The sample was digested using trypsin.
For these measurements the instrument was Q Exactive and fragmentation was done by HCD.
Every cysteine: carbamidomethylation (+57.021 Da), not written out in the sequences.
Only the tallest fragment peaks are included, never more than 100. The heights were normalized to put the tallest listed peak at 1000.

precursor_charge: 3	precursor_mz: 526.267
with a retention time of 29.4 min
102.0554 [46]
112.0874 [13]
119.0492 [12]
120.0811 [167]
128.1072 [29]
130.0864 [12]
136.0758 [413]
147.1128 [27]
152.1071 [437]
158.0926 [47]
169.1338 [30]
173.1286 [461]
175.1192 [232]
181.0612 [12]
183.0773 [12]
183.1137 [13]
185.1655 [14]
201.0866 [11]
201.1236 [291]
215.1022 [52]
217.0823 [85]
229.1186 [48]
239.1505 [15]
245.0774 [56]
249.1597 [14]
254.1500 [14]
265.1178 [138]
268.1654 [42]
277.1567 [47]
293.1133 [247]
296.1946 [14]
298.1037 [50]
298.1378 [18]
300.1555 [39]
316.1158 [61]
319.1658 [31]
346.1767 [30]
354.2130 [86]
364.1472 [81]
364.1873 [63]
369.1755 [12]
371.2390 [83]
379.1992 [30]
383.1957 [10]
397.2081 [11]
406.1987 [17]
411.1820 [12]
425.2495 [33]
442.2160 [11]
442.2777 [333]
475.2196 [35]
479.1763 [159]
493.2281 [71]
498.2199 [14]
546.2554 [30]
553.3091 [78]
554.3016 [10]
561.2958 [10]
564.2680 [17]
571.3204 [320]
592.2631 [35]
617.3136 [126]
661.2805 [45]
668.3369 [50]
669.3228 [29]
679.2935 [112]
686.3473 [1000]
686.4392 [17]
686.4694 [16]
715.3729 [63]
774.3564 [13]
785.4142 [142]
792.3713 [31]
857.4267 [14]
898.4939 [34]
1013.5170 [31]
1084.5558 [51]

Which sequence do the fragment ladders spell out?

Since the precursor at m/z 526.267 has charge 3+, its neutral mass is 1575.779 Da.

y ions in order from the C-terminus, measured from water plus a proton (19.018):
y1 175.1192: +156.1014 = R
y 371.2390: +196.1198 = a gap (could be P + V, in either order)
y 442.2777: +71.0387 = A
y 571.3204: +129.0427 = E
y 686.3473: +115.0269 = D
y 785.4142: +99.0669 = V
y 898.4939: +113.0797 = L/I
y 1013.5170: +115.0231 = D
y 1084.5558: +71.0388 = A
Step from the final y ion to the whole peptide (MH+): 492.23 = an unresolved gap

The b series is read from the N-terminus and starts from a proton (1.007):
b2 201.1236: +200.1163 = a gap (could be L/I + S, or T + V, in either order)
b3 364.1873: +163.0637 = Y
b4 493.2281: +129.0408 = E
b5 564.2680: +71.0399 = A
b6 679.2935: +115.0255 = D
b7 792.3713: +113.0778 = L/I

These steps get as far as [200.1163]YEADLVDEA[196.1198]R, leaving the gaps open. L stands for leucine or isoleucine, which have the same mass.

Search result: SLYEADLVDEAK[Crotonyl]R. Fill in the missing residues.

The gap of 200.1163 is SL, calculated 200.116.
The gap of 196.1198 is K[Crotonyl], calculated 196.121.
Peptide mass: 1575.778 Da (calculated).

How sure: 99%
Peak annotations: Imm-E 102.0554, Imm-R-17 112.0874, Imm-Y 136.0758, y1-17 158.0926, a2 173.1286, y1 175.1192, internal-EA-18 183.0773, b2-18 183.1137, internal-EA 201.0866, b2 201.1236, internal-VD 215.1022, internal-DE-28 217.0823, internal-DL 229.1186, internal-DE 245.0774, internal-YE-28 265.1178, internal-AK[Crotonyl] 268.1654, y4-18^2+ 277.1567, internal-YE 293.1133, internal-EAD-18 298.1037, internal-ADL 300.1555, internal-EAD 316.1158, b3-18 346.1767, y2-17 354.2130, b3 364.1873, y2 371.2390, internal-EAK[Crotonyl]-18 379.1992, internal-EAK[Crotonyl] 397.2081, internal-LYE 406.1987, y3-17 425.2495, y3 442.2777, b4-18 475.2196, internal-YEAD 479.1763, b4 493.2281, b5-18 546.2554, y4-18 553.3091, b5 564.2680, y4 571.3204, b6-18 661.2805, y5-18 668.3369, y5-17 669.3228, b6 679.2935, y5 686.3473, y6 785.4142, b7 792.3713, y7 898.4939, y8 1013.5170, y9 1084.5558